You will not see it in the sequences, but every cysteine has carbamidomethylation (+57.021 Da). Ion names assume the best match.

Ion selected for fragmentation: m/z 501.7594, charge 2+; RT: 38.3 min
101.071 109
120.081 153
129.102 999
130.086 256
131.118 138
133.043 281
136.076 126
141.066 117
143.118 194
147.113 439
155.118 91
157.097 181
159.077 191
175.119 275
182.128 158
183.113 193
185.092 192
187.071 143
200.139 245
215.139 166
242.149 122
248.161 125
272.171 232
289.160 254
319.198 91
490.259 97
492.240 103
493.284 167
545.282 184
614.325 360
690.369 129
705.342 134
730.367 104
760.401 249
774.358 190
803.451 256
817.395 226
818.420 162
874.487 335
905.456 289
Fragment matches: 147.11 is y1 +K, 705.34 is y6, 818.42 is y7 +L, 905.46 is y8 +S, 185.09 is b2 +PS, 129.10 is y1-H2O, 130.09 is y1-NH3, 157.10 is a2, 101.07 is imm(Q)
First choice: PSLSQDEVK
Est. probability: 0.99
Molecular formula: C42H71N11O17 | Calculated mass: 1001.5029 Da | Precursor mass error: +1.3 ppm | Protein match: Synapsin-1 (SYN1, P17600) | Location: 680-688 | Neutral mass: 1001.504 Da | Order not shown by the fragments: S4-V8

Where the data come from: The origin of the sample is Homo sapiens. Recorded for this sample: material: brain tissue; clinical group: idiopathic Parkinson's disease. The proteins had been digested by trypsin. Instrument and fragmentation method: Q Exactive HF, HCD.